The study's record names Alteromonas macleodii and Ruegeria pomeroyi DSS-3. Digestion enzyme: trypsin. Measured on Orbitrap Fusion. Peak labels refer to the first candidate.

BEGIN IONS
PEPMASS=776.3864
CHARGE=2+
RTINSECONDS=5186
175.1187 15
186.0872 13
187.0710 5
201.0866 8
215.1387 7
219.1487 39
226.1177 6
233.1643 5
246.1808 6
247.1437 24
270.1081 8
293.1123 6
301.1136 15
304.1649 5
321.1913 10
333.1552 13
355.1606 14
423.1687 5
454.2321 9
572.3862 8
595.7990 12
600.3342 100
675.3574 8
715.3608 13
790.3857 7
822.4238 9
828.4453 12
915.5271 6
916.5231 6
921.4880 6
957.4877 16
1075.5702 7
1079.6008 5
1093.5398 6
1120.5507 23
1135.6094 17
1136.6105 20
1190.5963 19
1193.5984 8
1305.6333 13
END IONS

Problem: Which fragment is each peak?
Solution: 246.1808: y2 +VK, 600.3342: y6, 715.3608: y7 +D, 828.4453: y8 +I, 957.4877: y9 +E, 1120.5507: y10 +Y, 1305.6333: y12 +GQ, 247.1437: b2 +VF, 304.1649: b3 +G, 219.1487: a2, 186.0872: int GQ, 201.0866: int AE, 226.1177: int PGA, 270.1081: int DPG, 293.1123: int YE, 333.1552: int FGQ, 355.1606: int PGAE, 454.2321: int PGAEV

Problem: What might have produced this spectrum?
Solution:
1. VFGQYEIDPGAEVK | 99%

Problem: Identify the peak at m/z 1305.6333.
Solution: That's y12 at m/z 1305.6333, in other words the last 12 residues (GQYEIDPGAEVK), charge 1+.

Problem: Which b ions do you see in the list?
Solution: b2 and b3.

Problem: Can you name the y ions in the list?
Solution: y2, y6, y7, y8, y9, y10 and y12.